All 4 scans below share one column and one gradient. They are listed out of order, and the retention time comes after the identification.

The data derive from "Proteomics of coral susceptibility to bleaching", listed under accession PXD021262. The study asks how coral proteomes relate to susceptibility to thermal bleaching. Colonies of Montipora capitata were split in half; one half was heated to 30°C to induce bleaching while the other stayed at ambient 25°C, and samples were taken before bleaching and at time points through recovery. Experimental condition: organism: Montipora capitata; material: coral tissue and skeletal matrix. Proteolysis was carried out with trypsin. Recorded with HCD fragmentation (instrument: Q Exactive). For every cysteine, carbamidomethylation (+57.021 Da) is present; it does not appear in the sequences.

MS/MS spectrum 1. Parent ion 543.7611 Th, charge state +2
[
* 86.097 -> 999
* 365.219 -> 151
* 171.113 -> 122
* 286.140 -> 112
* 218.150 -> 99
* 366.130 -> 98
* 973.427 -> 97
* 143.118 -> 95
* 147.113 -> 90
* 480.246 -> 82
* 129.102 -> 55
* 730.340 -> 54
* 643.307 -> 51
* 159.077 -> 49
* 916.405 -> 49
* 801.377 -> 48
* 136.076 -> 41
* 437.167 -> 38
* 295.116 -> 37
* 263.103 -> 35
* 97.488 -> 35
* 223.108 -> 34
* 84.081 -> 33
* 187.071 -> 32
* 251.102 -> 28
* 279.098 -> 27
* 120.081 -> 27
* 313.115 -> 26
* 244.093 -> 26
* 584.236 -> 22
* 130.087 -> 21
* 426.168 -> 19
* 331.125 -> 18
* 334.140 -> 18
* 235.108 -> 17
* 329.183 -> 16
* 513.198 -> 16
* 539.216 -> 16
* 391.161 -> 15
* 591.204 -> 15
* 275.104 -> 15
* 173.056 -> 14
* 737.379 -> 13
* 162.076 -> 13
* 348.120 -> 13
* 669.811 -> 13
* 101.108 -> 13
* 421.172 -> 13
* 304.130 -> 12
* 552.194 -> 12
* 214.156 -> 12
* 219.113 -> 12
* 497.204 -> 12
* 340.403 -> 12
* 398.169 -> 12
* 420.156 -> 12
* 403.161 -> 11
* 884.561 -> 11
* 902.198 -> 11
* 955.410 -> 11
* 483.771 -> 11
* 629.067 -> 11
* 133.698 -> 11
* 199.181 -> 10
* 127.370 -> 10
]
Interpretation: LGDASYDFAK, 0.99
Interpreted peaks:
84.081 imm K-NH3
86.097 imm L/I
101.108 imm K
120.081 imm F
129.102 y1-H2O+
130.087 y1-NH3+
136.076 imm Y
143.118 a2+
147.113 y1+
159.077 int. AS
171.113 b2+
173.056 int. GD
187.071 int. DA
218.150 y2+
219.113 int. FA
223.108 int. SY-CO
235.108 int. DF-CO
244.093 int. GDA
251.102 int. SY
263.103 int. DF
279.098 int. YD
286.140 b3+
331.125 int. GDAS
334.140 int. DFA
348.120 int. SYD-H2O
365.219 y3+
366.130 int. SYD
426.168 int. YDF
437.167 int. DASY
480.246 y4+
497.204 int. YDFA
513.198 int. SYDF
643.307 y5+
730.340 y6+
801.377 y7+
916.405 y8+
955.410 y9-H2O+
973.427 y9+
Retention time: 62.6 min

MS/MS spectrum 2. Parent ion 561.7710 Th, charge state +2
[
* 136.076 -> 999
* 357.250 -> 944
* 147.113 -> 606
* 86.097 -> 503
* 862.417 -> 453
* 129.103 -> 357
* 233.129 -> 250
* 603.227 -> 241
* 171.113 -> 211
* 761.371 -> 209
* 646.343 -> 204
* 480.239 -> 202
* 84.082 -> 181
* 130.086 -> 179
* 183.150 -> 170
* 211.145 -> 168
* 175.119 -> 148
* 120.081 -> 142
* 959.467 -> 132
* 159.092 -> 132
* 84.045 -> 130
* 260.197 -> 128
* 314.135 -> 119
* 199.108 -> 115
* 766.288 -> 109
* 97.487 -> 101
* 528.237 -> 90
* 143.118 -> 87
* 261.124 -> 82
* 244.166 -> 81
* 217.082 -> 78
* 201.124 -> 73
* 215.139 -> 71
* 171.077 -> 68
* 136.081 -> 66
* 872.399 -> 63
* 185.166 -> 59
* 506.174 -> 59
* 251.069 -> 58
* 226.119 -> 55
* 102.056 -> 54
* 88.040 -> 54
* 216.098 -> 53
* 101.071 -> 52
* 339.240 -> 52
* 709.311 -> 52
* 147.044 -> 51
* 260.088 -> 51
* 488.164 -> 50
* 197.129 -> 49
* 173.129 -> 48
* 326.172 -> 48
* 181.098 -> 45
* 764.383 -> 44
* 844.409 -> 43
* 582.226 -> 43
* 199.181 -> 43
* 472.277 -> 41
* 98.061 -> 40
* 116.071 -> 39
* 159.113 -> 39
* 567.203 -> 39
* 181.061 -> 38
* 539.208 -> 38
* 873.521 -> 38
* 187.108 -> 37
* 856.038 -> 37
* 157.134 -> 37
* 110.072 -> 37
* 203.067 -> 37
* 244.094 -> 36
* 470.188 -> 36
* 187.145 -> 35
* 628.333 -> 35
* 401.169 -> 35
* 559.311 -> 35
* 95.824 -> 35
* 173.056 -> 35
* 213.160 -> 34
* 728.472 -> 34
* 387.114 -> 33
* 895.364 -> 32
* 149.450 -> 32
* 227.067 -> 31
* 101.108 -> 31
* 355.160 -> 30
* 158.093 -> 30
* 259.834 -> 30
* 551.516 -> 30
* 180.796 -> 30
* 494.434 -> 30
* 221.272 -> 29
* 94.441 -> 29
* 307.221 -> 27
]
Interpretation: YPTDSSDPLK, 0.99
Interpreted peaks:
84.082 imm K-NH3
86.097 imm L/I
88.040 imm D
101.108 imm K
129.103 y1-H2O+
130.086 y1-NH3+
136.076 imm Y
147.113 y1+
171.113 int. PT-CO
181.098 int. PT-H2O
183.150 int. PL-CO
199.108 int. PT
203.067 int. DS
211.145 int. PL
217.082 int. TD
233.129 a2+
260.197 y2+
261.124 b2+
314.135 int. PTD
326.172 int. DPL
339.240 y3-H2O+
357.250 y3+
401.169 int. PTDS
472.277 y4+
480.239 y9++
559.311 y5+
603.227 int. PTDSSD
628.333 y6-H2O+
646.343 y6+
761.371 y7+
766.288 b7+
844.409 y8-H2O+
862.417 y8+
959.467 y9+
Retention time: 52.8 min

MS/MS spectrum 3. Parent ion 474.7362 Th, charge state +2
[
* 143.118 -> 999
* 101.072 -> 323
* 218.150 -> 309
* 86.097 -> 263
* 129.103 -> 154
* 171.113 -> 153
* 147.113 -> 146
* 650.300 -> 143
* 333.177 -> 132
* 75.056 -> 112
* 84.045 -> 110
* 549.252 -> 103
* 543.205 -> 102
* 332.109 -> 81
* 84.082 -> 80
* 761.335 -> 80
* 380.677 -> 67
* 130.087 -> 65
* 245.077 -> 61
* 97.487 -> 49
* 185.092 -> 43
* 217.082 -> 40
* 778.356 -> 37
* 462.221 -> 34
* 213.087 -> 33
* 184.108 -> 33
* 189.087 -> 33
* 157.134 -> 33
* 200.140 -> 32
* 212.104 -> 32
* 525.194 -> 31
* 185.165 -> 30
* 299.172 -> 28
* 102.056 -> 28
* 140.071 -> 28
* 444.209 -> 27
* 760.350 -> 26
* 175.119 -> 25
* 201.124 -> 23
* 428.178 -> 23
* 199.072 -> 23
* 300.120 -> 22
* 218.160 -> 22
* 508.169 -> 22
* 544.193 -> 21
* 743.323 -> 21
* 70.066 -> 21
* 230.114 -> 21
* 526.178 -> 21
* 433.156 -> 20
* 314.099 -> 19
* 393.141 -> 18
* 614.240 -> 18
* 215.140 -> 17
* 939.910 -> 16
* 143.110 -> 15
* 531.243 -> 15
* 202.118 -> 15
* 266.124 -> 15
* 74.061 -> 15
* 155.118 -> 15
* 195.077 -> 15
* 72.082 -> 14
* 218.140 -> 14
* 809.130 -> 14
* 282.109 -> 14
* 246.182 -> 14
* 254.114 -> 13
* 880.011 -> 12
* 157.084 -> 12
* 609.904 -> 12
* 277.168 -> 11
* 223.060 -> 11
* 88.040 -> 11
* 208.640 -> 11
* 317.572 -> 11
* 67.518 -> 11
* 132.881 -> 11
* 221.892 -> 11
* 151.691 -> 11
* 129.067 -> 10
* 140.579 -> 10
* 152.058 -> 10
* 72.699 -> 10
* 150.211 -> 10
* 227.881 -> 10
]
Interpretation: GIQTSEDAK, 0.99
Interpreted peaks:
74.061 imm T
84.045 imm E-H2O
84.082 imm K-NH3
86.097 imm L/I
88.040 imm D
101.072 imm Q
102.056 imm E
129.103 y1-H2O+
130.087 y1-NH3+
143.118 a2+
147.113 y1+
171.113 b2+
189.087 int. TS
199.072 int. SE-H2O
200.140 y2-H2O+
201.124 y2-NH3+
202.118 int. QT-CO
212.104 int. QT-H2O
217.082 int. SE
218.150 y2+
230.114 int. QT
245.077 int. ED
266.124 y5-H2O++
299.172 b3+
314.099 int. SED-H2O
332.109 int. SED
333.177 y3+
380.677 y7-H2O++
433.156 int. TSED
444.209 y4-H2O+
462.221 y4+
531.243 y5-H2O+
549.252 y5+
650.300 y6+
760.350 y7-H2O+
761.335 y7-NH3+
778.356 y7+
Retention time: 28.1 min

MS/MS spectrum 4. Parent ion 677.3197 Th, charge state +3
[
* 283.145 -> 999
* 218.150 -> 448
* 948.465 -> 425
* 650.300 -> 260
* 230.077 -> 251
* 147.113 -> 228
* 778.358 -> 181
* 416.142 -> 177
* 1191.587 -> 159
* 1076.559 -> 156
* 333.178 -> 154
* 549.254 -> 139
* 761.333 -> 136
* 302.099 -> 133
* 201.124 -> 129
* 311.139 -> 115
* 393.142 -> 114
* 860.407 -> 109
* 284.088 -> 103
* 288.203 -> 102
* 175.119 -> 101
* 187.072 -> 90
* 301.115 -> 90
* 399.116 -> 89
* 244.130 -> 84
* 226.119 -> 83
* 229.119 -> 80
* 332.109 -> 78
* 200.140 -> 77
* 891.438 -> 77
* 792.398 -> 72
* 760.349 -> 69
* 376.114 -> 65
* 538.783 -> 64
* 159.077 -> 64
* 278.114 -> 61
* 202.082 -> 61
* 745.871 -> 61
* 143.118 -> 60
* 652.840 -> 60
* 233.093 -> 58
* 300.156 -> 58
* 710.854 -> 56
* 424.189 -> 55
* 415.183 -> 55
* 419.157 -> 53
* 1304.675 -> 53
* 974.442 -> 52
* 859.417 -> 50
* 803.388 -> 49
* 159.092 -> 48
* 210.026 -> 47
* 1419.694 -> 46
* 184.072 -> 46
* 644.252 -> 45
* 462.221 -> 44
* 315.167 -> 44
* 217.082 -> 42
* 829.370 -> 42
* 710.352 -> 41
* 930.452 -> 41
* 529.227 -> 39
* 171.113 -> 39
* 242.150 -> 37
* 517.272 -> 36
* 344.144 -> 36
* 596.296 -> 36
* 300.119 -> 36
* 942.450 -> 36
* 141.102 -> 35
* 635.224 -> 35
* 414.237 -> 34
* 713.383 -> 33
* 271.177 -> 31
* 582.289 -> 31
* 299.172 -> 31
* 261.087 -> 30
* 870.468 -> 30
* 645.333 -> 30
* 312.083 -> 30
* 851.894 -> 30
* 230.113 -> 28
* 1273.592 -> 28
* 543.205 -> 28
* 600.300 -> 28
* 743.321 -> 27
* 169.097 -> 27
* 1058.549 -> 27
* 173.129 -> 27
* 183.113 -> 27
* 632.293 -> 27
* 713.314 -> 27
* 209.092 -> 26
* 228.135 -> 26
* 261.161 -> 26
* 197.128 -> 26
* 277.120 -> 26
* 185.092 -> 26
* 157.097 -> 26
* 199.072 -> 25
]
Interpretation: FYNDADLDKGIQTSEDAK, 0.99
Interpreted peaks:
143.118 int. GI-CO
147.113 y1+
159.077 int. DA-CO
171.113 int. GI
187.072 int. DA
199.072 int. SE-H2O
200.140 y2-H2O+
201.124 y2-NH3+
202.082 int. ND-CO
217.082 int. SE
218.150 y2+
229.119 int. DL
230.077 int. ND
230.113 int. QT
242.150 int. IQ
244.130 int. DK
278.114 int. YN
283.145 a2+
299.172 int. GIQ
300.156 int. ADL
301.115 int. NDA
302.099 int. DAD
311.139 b2+
315.167 y3-H2O+
332.109 int. SED
333.178 y3+
344.144 int. DLD
393.142 int. YND
414.237 int. LDKG
415.183 int. DADL
416.142 int. NDAD
462.221 y4+
538.783 y10++
549.254 y5+
596.296 y11++
632.293 y6-H2O+
650.300 y6+
652.840 y12++
710.352 y13++
710.854 y13++ isotope
745.871 y14++
760.349 y7-H2O+
761.333 y7-NH3+
778.358 y7+
803.388 y15++
851.894 y16-NH3++
860.407 y16++
891.438 y8+
930.452 y9-H2O+
948.465 y9+
1058.549 y10-H2O+
1076.559 y10+
1191.587 y11+
1304.675 y12+
1419.694 y13+
Retention time: 91.0 min